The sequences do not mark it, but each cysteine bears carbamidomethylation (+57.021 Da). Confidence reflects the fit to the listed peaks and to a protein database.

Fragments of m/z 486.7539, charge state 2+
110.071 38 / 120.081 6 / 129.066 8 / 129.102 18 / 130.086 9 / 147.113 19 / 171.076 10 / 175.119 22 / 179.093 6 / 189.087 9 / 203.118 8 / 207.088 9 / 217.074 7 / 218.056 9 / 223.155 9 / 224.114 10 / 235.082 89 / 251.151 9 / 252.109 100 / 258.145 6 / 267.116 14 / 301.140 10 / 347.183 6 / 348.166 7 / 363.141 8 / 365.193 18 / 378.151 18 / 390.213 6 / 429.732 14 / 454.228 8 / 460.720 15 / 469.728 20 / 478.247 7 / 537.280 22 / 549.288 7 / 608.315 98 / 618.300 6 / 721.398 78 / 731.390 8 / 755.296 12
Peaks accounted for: 110.07 is H immonium; 120.08 is F immonium; 175.12 is y1+; 223.16 is internal HI-CO; 224.11 is a2+; 235.08 is b2-NH3+; 251.15 is internal HI; 252.11 is b2+; 347.18 is b3-H2O+; 348.17 is b3-NH3+; 365.19 is b3+; 390.21 is y3+; 429.73 is y7++; 537.28 is y4+; 608.32 is y5+; 721.40 is y6+
Plausible peptides: {"NHIAFSQR": "99%"}
Error: -0.5 ppm | Bonds covered: 6 of 7 | Precursor neutral mass: 971.493 Da | Residues whose order the peaks leave open: S6-Q7

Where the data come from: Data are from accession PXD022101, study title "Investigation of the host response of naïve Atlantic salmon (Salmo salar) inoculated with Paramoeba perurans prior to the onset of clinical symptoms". Species sampled: Salmo salar. Recorded for this sample: material: blood serum. The protein sample was treated with trypsin for digestion. Data were collected with HCD fragmentation on Q Exactive.